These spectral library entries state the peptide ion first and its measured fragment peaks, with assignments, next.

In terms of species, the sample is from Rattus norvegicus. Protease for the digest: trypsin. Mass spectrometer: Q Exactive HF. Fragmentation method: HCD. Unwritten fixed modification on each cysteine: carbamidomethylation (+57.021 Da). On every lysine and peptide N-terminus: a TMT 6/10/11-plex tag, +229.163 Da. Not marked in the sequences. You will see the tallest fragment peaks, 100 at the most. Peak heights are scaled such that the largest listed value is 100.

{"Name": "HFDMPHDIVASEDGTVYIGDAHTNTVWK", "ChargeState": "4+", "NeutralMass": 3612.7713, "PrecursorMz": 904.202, "mz": [110.072,136.076,175.119,207.125,217.327,230.171,235.119,248.181,350.146,367.231,376.276,380.687,429.213,462.203,483.744,484.254,497.743,519.266,554.753,555.256,557.814,562.357,593.335,597.800,611.798,618.301,629.326,642.271,647.339,661.328,661.428,679.361,696.851,731.360,735.904,740.361,760.365,762.494,792.450,795.885,796.382,800.081,804.896,805.371,808.426,817.434,842.535,854.109,854.972,855.473,855.974,862.401,865.463,865.959,867.471,874.462,876.521,882.791,887.527,890.910,892.135,895.457,898.451,899.953,900.201,905.953,919.445,932.431,941.432,941.938,945.998,956.481,977.563,981.983,982.464,994.489,1003.513,1059.525,1068.037,1068.549,1072.508,1073.498,1102.554,1109.508,1111.556,1114.620,1125.103,1125.585,1138.072,1138.566,1147.074,1185.662,1187.626,1188.106,1196.610,1253.639,1357.706,1470.784,1633.836,1634.873], "intensity": [9.4,4.4,2.8,3.0,2.6,8.0,3.5,3.8,8.3,2.7,14.3,3.0,4.2,3.5,6.2,3.2,10.4,3.1,3.8,100.0,4.9,20.0,3.3,11.5,42.2,2.5,26.1,2.9,4.6,24.3,3.2,4.4,12.8,4.1,2.9,3.0,21.9,5.0,8.0,3.4,4.3,2.5,2.5,2.4,2.5,10.1,5.6,3.0,2.7,14.0,27.8,5.6,2.5,5.9,4.1,2.8,10.9,10.0,4.2,2.4,2.6,2.5,2.2,3.2,5.6,7.2,2.3,6.7,2.6,3.5,8.4,2.3,15.0,2.5,5.2,3.8,5.2,2.2,2.6,5.7,2.9,2.5,2.6,2.9,9.5,6.8,2.3,2.8,2.7,4.2,10.8,5.6,2.2,2.5,5.0,2.7,12.4,3.9,3.9,3.5], "annotation": ["imm(H)","imm(Y)","","internal PH-CO","","whole tag","internal PH","","internal PHD","b1","y1","b4 2+","b5 2+","","","","b6 2+","","","b7 2+","y7 2+","y2","y8 2+","","b8 2+","","b3","","","b9 2+","y3","y10 2+","b10 2+","b11-H2O 2+","y11 2+","b11 2+","b4","","","b12-H2O 2+","b12-H2O 2+ iso1","","b12 2+","","y12-H2O 2+","y12 2+","","","","","","b13 2+","","","","","y5","","","b14 2+","","","","prec-NH3 4+","prec-NH3 4+ iso1","","","b15-H2O 2+","b15 2+","b15 2+ iso1","y15 2+","","y6","","","b6","y16 2+","y17-NH3 2+","y17 2+","","b17 2+","","y18-H2O 2+","b7","y18 2+","y7","","","y19-H2O 2+","y19-NH3 2+","y19 2+","y8","","y20-NH3 2+","y20 2+","","y10","y11","y12",""]}
Reliability: high, 99%

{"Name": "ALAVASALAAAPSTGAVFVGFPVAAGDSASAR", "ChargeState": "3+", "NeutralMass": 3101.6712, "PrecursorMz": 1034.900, "mz": [107.968,120.081,133.086,169.134,175.120,187.229,204.087,216.736,216.763,230.172,246.156,268.131,297.159,298.121,304.169,304.280,325.154,343.163,362.734,376.277,378.176,386.206,396.189,398.250,407.253,414.198,463.798,478.263,485.270,485.338,491.258,499.316,507.304,509.280,513.270,534.834,536.312,570.354,574.796,575.299,584.307,584.403,593.357,631.338,632.342,655.439,660.344,663.315,675.390,680.880,681.382,718.397,724.458,730.391,731.389,732.417,734.347,742.472,759.409,791.491,795.502,803.130,805.384,806.412,813.506,830.443,872.475,887.474,890.423,904.479,906.520,926.595,964.522,983.007,997.634,1001.504,1007.565,1015.186,1017.549,1018.571,1068.667,1069.657,1070.677,1138.641,1139.701,1148.570,1187.546,1188.552,1205.592,1304.667,1327.703,1451.736,1452.721,1550.821,1551.806,1563.934,1678.875,1680.858,1963.992,2536.807], "intensity": [7.5,12.6,10.5,4.4,8.3,4.4,4.3,12.5,40.3,9.4,5.4,8.8,6.7,7.5,5.3,7.7,9.5,4.3,10.8,12.6,7.5,5.8,10.2,25.4,16.8,31.1,35.9,4.6,8.8,5.1,30.3,50.0,6.2,5.3,27.9,33.9,5.6,21.6,7.8,8.3,5.9,15.3,6.3,5.6,5.7,18.8,15.8,11.6,4.1,5.9,6.3,5.0,8.1,6.5,11.8,5.4,9.9,9.7,10.5,4.6,11.8,4.0,15.9,5.5,35.2,4.5,6.6,4.3,12.8,12.8,26.4,32.7,4.9,4.6,40.0,90.1,11.9,5.2,9.5,13.7,62.0,33.8,5.3,9.7,100.0,37.4,8.6,9.8,79.2,28.5,4.6,37.7,24.6,9.1,10.3,4.3,8.0,5.2,15.9,4.1], "annotation": ["","imm(F)","","","y1","","","","","whole tag","y2","","","","internal FVG","","","internal PSTG","","","","","","","","internal PSTGA","","","","b3","y5","","","","internal PSTGAV","","","","y12 2+","y12 2+ iso1","","b4","","","","b5","","y7","","","","","b6-H2O","","","","y8","b6","","","b7-H2O","","y9","","b7","","","","","","","b8","","","b9","y11","","","","","b10","","","","b11","y12","","y13-NH3","y13","y14","","y15","","y16","","","y18","","y21",""]}
Reliability: high, 99%